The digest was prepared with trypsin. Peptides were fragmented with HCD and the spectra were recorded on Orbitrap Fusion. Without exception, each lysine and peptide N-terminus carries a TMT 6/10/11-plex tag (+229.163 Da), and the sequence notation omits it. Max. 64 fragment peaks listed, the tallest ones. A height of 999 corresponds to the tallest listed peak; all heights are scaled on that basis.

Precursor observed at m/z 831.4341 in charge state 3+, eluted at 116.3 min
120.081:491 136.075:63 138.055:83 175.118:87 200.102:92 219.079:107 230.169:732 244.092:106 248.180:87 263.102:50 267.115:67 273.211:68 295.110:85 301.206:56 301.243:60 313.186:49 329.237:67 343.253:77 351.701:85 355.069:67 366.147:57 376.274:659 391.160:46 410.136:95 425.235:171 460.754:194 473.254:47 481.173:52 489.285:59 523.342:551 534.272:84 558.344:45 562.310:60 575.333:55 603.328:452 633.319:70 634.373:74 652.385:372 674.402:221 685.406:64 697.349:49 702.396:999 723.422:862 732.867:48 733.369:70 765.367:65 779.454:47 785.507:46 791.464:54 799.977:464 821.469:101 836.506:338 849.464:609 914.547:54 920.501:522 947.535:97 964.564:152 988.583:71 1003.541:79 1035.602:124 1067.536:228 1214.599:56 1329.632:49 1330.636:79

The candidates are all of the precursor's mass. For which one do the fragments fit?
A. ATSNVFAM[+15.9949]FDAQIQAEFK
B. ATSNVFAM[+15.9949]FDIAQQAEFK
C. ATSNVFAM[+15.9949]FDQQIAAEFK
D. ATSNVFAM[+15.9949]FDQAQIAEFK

Final answer: D, ATSNVFAM[+15.9949]FDQAQIAEFK. b and y ion matches: 14 for A, 13 for B, 14 for C and 16 for D.

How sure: 99%
Ion assignments:
  120.081 imm. F
  200.102 internal QA
  219.079 internal AM[+15.9949]
  230.169 tag ion
  244.092 internal DQ
  263.102 internal FD
  267.115 internal M[+15.9949]F-CO
  273.211 a1
  295.110 internal M[+15.9949]F
  301.206 b1
  313.186 internal AQI
  366.147 internal FAM[+15.9949]
  376.274 y1
  391.160 internal FDQ
  410.136 internal M[+15.9949]FD
  481.173 internal AM[+15.9949]FD
  489.285 b3
  523.342 y2
  575.333 a4
  603.328 b4
  634.373 y3-H2O
  652.385 y3
  674.402 a5
  702.396 b5
  723.422 y4
  821.469 a6
  836.506 y5
  849.464 b6
  920.501 b7
  947.535 y6-NH3
  964.564 y6
  1003.541 b8-CH4SO
  1035.602 y7
  1067.536 b8
  1214.599 b9
  1329.632 b10
  1330.636 b10 isotope